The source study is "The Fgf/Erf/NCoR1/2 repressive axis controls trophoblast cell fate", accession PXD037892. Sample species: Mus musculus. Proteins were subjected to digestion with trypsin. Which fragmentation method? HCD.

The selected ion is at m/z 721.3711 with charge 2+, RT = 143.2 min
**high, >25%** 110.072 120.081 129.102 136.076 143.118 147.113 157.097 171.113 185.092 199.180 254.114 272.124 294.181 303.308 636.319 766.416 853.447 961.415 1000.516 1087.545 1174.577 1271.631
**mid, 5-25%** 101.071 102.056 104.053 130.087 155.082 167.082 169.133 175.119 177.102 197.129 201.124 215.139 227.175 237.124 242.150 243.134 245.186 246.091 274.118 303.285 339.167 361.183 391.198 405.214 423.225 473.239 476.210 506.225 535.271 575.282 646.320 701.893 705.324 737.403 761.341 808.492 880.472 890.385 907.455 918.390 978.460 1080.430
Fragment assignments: 102.056 -> immonium E | 120.081 -> immonium F | 129.102 -> y1-H2O+ | 130.087 -> y1-NH3+ | 143.118 -> a2+ | 147.113 -> y1+ | 157.097 -> PS-CO internal | 167.082 -> PS-H2O internal | 169.133 -> VP-CO internal | 171.113 -> b2+ | 185.092 -> PS internal | 197.129 -> VP internal | 254.114 -> PSS-H2O internal | 272.124 -> PSS internal | 294.181 -> y2+ | 405.214 -> y3-H2O+ | 423.225 -> y3+ | 473.239 -> PFVE internal | 506.225 -> PSSFS internal | 535.271 -> y9-H2O++ | 636.319 -> y11++ | 766.416 -> y6+ | 853.447 -> y7+ | 1000.516 -> y8+ | 1087.545 -> y9+ | 1174.577 -> y10+ | 1271.631 -> y11+
Suggested sequence: AVPSSFSPFVEFK
ID confidence: almost certain, 99%
Modifications: none
Elemental formula: C70H100N14O19
Error: -0.9 ppm
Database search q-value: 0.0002
Measured neutral mass: 1440.728 Da